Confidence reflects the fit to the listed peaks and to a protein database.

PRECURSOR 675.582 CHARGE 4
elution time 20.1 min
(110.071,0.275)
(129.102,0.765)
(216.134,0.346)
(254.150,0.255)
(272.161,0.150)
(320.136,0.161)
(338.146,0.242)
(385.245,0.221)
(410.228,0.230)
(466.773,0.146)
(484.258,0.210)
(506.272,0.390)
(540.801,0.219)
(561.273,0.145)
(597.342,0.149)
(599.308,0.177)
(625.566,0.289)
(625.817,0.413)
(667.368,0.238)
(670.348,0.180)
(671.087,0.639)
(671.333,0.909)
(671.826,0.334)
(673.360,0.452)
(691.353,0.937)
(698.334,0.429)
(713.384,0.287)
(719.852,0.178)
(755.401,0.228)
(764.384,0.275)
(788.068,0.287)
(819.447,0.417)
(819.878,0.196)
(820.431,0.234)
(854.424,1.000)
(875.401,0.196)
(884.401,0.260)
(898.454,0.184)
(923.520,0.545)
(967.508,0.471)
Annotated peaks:
110.071	immonium H
320.136	b3-H2O
338.146	b3
410.228	y7++
466.773	y8++
506.272	y4
625.566	y22++++
625.817	y22++++ iso1
671.087	parent-H2O++++
671.333	parent-NH3++++
691.353	y6
719.852	y12++
788.068	y21+++
819.447	y7
819.878	b15++
875.401	b16-H2O++
884.401	b16++
Peptide candidates:
  EAHAPRDKDAAVDFDEIKGQPYAR, probability 0.90
Calculated mass: 2698.3099 Da
Matched intensity: 45%
Bonds covered: 8 of 23
From protein: Mg chelatase, subunit ChlI (Amuc_0788, B2UQ87)
Protein's organism: Akkermansia muciniphila
Observed mass: 2698.299 Da
Order taken from the database: E1-A2, A4-V12, D13-D15, G19-Q20, P21-R24
Probable co-eluting peptide: ASLLLGVHQGNSR, 2+, precursor 676.38. Ions: b3 272.161, b4 385.245, y5 561.273, y6 698.334, y8 854.424, y9 967.508

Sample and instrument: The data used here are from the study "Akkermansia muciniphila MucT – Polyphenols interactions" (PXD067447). The sample under study is from Akkermansia muciniphila ATCC BAA-835. Recorded for this sample: strain: MucT (ATCC BAA-835); material: cells; medium: basal medium; treatment: vehicle control; time: 21 h. Proteolysis: trypsin. Mass spectrometer Orbitrap Exploris 480, fragmentation HCD.